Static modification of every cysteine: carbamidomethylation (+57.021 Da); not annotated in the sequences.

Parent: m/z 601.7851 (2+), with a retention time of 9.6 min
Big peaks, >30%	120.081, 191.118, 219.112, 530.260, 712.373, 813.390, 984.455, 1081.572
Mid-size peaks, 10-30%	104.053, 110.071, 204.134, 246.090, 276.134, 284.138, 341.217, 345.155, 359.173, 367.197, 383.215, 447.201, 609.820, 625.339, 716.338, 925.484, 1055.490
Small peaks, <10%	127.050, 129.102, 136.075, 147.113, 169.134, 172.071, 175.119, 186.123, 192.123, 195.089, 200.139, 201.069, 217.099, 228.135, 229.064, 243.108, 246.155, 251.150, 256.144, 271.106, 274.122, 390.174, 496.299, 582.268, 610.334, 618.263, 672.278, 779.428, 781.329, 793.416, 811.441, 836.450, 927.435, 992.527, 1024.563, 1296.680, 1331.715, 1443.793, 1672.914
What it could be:
1. FAGNPWYYGK: confident
Mods: none | Formula: C60H75N13O14 | Precursor error: +0.0 ppm | Matched intensity: 60% | Bonds covered: 9 of 9 | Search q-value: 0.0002 | Observed mass: 1201.556 Da | Order taken from the database: none
Labelled peaks:
147.113,y1
204.134,y2
367.197,y3
530.260,y4
716.338,y5
813.390,y6
927.435,y7
984.455,y8
1055.490,y9
219.112,b2
276.134,b3
390.174,b4
129.102,y1-18
186.123,y2-18
191.118,a2
172.071,int. GN
243.108,int. AGN
256.144,int. PW-28
284.138,int. PW
447.201,int. PWY
120.081,immonium F
136.075,immonium Y
192.123,a2 M+1

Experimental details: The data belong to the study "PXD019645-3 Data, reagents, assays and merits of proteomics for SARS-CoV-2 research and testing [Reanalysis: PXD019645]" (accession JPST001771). Recorded for this sample: material: cells. The digestion used trypsin. Mass spectrometer used: Orbitrap Fusion Lumos.